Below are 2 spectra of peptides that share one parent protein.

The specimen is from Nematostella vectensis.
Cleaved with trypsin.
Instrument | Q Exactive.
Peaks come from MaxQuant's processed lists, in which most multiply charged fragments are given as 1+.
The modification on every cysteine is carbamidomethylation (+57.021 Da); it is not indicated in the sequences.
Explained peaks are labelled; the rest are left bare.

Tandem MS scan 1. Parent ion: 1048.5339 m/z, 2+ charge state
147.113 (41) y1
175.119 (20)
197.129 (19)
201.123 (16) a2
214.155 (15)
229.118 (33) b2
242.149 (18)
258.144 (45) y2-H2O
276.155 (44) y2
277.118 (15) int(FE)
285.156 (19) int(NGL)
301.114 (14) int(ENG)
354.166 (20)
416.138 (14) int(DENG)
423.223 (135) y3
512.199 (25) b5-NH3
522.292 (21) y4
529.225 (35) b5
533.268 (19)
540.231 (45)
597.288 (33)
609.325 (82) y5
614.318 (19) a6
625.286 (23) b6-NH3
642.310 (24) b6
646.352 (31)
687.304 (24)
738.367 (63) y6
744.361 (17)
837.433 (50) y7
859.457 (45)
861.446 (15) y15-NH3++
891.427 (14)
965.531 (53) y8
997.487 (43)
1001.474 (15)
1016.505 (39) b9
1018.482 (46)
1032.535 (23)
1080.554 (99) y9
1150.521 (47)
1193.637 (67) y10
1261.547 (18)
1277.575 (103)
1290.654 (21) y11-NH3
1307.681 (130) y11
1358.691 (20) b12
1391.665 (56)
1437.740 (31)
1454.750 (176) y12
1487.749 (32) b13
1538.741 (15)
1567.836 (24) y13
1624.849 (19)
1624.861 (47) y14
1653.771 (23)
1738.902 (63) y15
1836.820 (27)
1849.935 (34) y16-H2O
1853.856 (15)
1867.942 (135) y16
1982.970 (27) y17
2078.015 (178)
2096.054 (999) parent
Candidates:
1. LDENGLFNIDKVESVFEK (prob. 99%)

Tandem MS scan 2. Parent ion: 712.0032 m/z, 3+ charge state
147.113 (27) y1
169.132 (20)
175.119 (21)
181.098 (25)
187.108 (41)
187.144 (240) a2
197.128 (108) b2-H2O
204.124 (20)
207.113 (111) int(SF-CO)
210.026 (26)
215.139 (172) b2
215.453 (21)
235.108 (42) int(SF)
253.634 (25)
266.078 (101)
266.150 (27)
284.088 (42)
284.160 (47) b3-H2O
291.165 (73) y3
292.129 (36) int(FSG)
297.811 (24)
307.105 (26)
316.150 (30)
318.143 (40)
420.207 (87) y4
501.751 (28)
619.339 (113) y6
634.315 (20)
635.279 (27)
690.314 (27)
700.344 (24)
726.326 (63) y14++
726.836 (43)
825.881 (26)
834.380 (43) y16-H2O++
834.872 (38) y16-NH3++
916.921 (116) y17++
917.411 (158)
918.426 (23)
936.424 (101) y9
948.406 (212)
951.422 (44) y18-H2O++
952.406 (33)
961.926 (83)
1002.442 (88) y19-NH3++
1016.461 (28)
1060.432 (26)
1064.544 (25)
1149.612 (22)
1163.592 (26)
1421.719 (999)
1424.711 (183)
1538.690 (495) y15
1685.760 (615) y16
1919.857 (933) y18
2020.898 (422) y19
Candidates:
1. ITSFFSGSNEKSDDAKEGSK (prob. 99%)

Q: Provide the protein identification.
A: Hypoxia up-regulated protein 1 (NEMVEDRAFT_v1g172038, A7SM46).

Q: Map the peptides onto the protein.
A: LDENGLFNIDKVESVFEK (543-560), ITSFFSGSNEKSDDAKEGSK (580-599).

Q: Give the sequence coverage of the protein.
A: Out of 938 residues, 38; that is 4%.